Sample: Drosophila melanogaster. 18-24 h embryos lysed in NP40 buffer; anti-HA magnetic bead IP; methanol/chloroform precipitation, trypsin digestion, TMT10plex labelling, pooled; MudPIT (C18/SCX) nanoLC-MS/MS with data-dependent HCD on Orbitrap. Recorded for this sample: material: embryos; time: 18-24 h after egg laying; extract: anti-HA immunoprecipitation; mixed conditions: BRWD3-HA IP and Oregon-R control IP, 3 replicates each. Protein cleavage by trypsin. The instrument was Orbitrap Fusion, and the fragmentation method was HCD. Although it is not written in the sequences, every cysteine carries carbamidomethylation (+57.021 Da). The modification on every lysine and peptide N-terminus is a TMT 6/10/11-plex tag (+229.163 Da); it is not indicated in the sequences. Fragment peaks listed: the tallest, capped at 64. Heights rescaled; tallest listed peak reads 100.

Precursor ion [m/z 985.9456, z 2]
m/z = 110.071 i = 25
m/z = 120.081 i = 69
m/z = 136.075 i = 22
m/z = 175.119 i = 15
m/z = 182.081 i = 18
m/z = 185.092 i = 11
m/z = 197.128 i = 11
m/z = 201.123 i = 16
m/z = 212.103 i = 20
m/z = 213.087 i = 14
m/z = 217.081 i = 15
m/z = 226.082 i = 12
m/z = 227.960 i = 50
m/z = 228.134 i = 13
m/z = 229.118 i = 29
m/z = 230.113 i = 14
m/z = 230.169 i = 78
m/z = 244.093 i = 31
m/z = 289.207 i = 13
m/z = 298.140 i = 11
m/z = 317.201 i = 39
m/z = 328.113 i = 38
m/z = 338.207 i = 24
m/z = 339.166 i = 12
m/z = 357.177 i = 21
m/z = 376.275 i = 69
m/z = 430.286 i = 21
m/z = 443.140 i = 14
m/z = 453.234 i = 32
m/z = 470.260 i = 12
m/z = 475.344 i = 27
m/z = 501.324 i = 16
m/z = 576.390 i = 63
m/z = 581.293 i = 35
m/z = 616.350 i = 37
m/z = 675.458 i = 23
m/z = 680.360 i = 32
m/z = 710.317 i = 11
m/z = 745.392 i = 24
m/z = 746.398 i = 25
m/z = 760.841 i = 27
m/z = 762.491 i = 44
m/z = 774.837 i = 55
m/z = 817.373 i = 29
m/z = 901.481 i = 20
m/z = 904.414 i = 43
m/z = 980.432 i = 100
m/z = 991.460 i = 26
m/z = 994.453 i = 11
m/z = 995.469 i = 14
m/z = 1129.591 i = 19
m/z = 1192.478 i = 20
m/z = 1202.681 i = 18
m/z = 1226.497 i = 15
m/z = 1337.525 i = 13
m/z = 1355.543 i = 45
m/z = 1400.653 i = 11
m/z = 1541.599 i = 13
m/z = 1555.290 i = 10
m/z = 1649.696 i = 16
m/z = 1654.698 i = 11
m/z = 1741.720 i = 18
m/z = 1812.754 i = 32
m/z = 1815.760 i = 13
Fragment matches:
y(1): 182.081
y(9): 980.432
y(11): 1226.497
y(12): 1355.543
y(14): 1541.599
y(15): 1654.698
b(1): 317.201
b(2): 430.286
b(3): 501.324
b(4): 616.350
b(5): 745.392
b(7): 991.460
y(12)-H2O: 1337.525
a(1): 289.207
imm F: 120.081
imm Y: 136.075
intact tag: 230.169
Call: SLADEMDSTFAELAGY + a sodium ion in place of a proton (+21.982 Da) (site open), probability 0.40